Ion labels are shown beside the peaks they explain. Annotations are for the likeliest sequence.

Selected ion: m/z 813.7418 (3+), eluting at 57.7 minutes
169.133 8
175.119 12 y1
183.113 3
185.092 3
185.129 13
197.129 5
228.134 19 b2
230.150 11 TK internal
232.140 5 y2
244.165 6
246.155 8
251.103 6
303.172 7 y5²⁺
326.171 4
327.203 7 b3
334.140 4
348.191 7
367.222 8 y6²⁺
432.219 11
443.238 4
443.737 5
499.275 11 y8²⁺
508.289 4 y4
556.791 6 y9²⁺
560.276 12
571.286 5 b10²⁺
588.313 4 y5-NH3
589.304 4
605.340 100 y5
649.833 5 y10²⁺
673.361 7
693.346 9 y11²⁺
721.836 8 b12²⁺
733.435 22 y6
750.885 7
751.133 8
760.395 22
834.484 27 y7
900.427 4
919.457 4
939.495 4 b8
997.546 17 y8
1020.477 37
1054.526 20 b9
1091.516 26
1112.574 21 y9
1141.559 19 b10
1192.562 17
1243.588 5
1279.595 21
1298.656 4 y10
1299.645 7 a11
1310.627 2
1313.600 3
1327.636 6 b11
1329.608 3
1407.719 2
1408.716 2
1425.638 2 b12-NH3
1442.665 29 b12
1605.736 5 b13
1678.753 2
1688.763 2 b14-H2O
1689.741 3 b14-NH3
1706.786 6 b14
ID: LNVIRNDNDSWDYTKPYLGR (0.99)
Modifications: none; Elemental formula: C108H163N31O34; Calculated mass: 2438.1979 Da; Error: +2.3 ppm; Intensity explained: 60%; Cleavages seen: 13 of 19; Protein's organism: Mus musculus; Precursor neutral mass: 2438.204 Da

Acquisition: The material is from Mus musculus. Conditions of this sample: material: nuclear extract; extract: GFP-trap immunoprecipitate. The digestion used trypsin. The peptide ions were fragmented by HCD; the mass spectrometer was Q Exactive HF-X.